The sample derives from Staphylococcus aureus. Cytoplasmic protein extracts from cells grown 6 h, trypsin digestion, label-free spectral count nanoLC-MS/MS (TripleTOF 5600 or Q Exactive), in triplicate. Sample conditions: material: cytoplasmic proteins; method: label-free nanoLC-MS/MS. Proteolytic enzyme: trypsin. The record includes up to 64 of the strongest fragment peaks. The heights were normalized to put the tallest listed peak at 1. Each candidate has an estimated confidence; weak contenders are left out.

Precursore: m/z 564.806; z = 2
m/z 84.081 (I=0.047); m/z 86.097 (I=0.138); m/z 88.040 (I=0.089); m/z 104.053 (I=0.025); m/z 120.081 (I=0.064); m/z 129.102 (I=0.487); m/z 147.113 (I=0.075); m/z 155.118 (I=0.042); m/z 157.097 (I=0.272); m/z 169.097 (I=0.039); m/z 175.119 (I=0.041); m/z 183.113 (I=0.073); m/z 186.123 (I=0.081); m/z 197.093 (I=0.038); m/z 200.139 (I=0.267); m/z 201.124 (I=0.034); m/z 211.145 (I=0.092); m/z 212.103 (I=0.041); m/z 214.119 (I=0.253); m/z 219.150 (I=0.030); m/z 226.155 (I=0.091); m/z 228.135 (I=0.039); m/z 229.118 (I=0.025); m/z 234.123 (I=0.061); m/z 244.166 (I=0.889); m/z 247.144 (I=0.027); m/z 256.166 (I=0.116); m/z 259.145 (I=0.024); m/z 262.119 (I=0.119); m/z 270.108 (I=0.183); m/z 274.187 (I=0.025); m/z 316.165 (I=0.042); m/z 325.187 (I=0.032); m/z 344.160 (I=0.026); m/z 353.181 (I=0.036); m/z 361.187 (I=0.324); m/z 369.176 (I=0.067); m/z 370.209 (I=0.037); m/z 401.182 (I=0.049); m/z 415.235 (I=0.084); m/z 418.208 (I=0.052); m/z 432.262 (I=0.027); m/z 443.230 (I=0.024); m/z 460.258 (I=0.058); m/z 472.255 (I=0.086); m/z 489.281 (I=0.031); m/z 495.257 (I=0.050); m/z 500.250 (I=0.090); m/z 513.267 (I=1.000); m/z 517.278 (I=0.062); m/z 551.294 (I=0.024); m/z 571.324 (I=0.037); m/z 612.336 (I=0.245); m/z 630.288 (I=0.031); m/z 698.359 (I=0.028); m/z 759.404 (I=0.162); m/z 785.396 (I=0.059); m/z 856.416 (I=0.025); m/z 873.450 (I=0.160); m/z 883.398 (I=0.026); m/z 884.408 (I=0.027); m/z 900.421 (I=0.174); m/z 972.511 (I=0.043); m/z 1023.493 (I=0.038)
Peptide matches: {"GVVNFVPGDPK": 0.99}
Elemental formula: C52H81N13O15
Monoisotopic mass: 1127.5975 Da
Matched intensity: 74%
Protein: 1-pyrroline-5-carboxylate dehydrogenase (rocA, P63939)
Taxon: Staphylococcus aureus
Observed mass: 1127.597 Da
Residues the ladder does not order: G1-V2, P7-D9
Explained peaks: 147.113: y1, 244.166: y2, 513.267: y5, 612.336: y6, 759.404: y7, 873.450: y8, 972.511: y9, 157.097: b2, 256.166: b3, 370.209: b4, 517.278: b5, 226.155: y2-18, 495.257: y5-18, 856.416: y8-17, 353.181: b4-17, 500.250: b5-17, 129.102: a2, 489.281: a5, 186.123: int VN-28, 214.119: int VN, 219.150: int FV-28, 234.123: int NF-28, 247.144: int FV, 262.119: int NF, 270.108: int PGD, 361.187: int VNF, 369.176: int VPGD, 460.258: int VVNF, 84.081: Imm-K-17, 88.040: Imm-D, 120.081: Imm-F